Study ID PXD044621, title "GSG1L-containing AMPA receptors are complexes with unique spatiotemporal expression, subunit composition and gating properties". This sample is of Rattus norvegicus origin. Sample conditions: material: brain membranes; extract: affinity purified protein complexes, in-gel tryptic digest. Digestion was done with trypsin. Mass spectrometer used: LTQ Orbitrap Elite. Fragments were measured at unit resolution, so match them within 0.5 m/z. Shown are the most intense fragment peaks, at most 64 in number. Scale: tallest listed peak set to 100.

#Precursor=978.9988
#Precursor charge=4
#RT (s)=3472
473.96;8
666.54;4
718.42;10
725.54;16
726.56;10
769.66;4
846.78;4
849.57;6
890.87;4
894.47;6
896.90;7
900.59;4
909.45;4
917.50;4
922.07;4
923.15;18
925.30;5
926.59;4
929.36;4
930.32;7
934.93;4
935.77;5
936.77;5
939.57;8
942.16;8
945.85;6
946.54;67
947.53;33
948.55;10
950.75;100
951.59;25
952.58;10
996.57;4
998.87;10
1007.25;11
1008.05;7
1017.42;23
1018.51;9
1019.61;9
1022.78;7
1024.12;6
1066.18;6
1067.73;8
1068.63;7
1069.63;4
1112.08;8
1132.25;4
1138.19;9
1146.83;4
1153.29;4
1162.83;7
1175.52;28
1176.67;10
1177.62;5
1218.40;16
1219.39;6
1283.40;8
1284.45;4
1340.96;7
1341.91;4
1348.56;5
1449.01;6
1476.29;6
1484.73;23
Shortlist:
* RVEIQVPKPAEAPNC[Carbamidomethyl]PLPPQTLENSEAPMSQLQSR isolated at M+1: very weak
* RVEIQ[Deamidated]VPKPAEAPNC[Carbamidomethyl]PLPPQTLENSEAPMSQLQSR: very weak
* RVEIQVPKPAEAPN[Deamidated]C[Carbamidomethyl]PLPPQTLENSEAPMSQLQSR: very weak
* RVEIQVPKPAEAPNC[Carbamidomethyl]PLPPQTLEN[Deamidated]SEAPMSQLQSR: very weak
Ions assigned, taking the likeliest candidate: 473.96 y8 2+; 718.42 y6; 725.54 b6; 849.57 y7; 923.15 b25 3+; 946.54 y8; 947.53 y8 iso1; 950.75 b17 2+ or b8; 998.87 b18 2+ or y18-NH3 2+; 1007.25 y18 2+; 1017.42 y9; 1018.51 y9 iso1; 1019.61 a9; 1112.08 y20 2+ or b20 2+; 1283.40 b23 2+